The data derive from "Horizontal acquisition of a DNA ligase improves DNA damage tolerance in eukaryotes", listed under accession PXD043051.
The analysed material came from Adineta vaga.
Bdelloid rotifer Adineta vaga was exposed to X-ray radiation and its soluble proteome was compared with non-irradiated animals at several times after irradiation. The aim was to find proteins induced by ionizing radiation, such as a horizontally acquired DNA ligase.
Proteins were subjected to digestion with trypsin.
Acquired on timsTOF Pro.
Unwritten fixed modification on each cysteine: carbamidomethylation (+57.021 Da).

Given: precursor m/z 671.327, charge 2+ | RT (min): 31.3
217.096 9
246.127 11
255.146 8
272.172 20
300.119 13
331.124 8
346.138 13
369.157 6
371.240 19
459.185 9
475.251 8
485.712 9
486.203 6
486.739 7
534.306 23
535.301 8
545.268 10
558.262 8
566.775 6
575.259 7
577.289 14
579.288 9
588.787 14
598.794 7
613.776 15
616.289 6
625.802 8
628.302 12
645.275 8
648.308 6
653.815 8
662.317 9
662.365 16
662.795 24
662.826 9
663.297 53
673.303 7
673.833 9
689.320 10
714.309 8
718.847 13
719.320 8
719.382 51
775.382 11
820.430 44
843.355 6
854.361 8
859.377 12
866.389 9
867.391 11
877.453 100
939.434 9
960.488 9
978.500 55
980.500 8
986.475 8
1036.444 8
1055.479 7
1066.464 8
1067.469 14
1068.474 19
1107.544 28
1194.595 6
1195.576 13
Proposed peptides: {"FSETGTGQYVPR": 0.99}
Modified residues: none
Observed mass: 1340.639 Da
Cleavage: one end was not made by the enzyme
Annotation:
- b2-H2O, 217.096
- y2-NH3, 255.146
- y2, 272.172
- b3-H2O, 346.138
- y3, 371.240
- y4, 534.306
- y10-H2O++, 545.268
- y11-H2O++, 588.787
- prec-H2O++, 662.317
- y5, 662.365
- y6, 719.382
- y7, 820.430
- y8, 877.453
- y9-H2O, 960.488
- y9, 978.500
- y10, 1107.544